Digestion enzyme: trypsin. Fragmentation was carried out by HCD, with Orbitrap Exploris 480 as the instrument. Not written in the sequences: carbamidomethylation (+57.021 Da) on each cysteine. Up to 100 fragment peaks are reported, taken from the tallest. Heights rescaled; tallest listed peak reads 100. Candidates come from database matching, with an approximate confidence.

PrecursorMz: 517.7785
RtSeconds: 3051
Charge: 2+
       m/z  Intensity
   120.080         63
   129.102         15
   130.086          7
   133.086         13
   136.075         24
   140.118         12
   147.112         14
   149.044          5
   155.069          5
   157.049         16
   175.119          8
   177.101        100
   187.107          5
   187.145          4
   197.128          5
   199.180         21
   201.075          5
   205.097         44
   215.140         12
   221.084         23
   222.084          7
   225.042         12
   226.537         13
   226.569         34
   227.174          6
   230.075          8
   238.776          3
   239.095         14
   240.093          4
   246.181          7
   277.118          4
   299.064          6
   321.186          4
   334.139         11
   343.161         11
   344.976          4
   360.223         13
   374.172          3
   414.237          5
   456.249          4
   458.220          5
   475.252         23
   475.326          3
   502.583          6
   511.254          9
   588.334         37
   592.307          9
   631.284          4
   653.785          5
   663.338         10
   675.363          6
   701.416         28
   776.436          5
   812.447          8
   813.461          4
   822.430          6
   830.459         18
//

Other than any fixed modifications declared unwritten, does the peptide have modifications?
No reportable modification.

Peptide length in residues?
9 residues.

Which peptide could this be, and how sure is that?
GFEIIDNVK
Probability: 99%

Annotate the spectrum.
177.10 a2
120.08 imm(F)
205.10 b2
588.33 y5
701.42 y6
475.25 y4
199.18 internal II-CO
830.46 y7
129.10 y1-H2O
147.11 y1
360.22 y3
343.16 internal IDN
334.14 b3
230.08 internal DN
812.45 y7-H2O
130.09 y1-NH3
246.18 y2
227.17 internal II
458.22 y4-NH3
277.12 internal FE